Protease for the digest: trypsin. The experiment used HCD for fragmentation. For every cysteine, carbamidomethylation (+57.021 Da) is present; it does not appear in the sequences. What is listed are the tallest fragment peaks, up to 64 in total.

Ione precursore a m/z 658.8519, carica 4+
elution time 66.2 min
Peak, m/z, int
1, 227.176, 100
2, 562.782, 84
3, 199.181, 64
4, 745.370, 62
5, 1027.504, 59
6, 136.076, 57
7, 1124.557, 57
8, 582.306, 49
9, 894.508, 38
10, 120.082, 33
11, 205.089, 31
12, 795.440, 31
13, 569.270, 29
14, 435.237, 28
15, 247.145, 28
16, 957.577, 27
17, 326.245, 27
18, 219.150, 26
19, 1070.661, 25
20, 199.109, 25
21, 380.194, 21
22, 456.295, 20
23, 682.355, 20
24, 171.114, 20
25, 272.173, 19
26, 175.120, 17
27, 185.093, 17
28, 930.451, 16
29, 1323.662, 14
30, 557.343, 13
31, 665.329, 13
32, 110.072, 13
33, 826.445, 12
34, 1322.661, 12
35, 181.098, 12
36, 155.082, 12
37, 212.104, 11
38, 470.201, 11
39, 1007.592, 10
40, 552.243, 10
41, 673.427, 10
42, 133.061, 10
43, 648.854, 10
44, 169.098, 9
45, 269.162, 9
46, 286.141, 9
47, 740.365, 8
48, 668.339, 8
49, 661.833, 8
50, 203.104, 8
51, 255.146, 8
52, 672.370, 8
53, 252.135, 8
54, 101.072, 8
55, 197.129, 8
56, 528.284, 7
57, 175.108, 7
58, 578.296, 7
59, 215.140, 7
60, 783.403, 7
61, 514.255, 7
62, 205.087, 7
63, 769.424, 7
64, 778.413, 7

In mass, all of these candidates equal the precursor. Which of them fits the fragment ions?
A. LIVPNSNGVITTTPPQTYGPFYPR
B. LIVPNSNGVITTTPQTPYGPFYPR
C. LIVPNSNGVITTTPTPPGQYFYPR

C: LIVPNSNGVITTTPTPPGQYFYPR.

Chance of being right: 99%
Assigned peaks:
| m/z | ion |
|---|---|
| 227.18 | b2 |
| 562.78 | y9 2+ |
| 199.18 | a2 |
| 745.37 | y5 |
| 1027.50 | y8 |
| 136.08 | imm Y |
| 1124.56 | y9 |
| 582.31 | y4 |
| 894.51 | b9 |
| 120.08 | imm F |
| 795.44 | b8 |
| 569.27 | internal PNSNGV |
| 435.24 | y3 |
| 326.25 | b3 |
| 199.11 | internal TP |
| 380.19 | internal PPGQ |
| 171.11 | internal TP-CO |
| 272.17 | y2 |
| 175.12 | y1 |
| 185.09 | internal TT-H2O |
| 930.45 | y7 |
| 1323.66 | y11 M+1 |
| 1322.66 | y11 |
| 181.10 | internal TP-H2O |
| 155.08 | internal PG |
| 212.10 | internal PN |
| 470.20 | internal PNSNG |
| 1007.59 | b10 |
| 661.83 | y11 2+ |
| 203.10 | internal TT |
| 255.15 | y2-NH3 |
| 252.14 | internal PPG |
| 101.07 | imm Q |
| 197.13 | internal VP |
| 175.11 | internal TT-CO |
| 578.30 | internal PTPPGQ |
| 215.14 | internal IT |
| 514.26 | y8 2+ |
| 778.41 | b8-NH3 |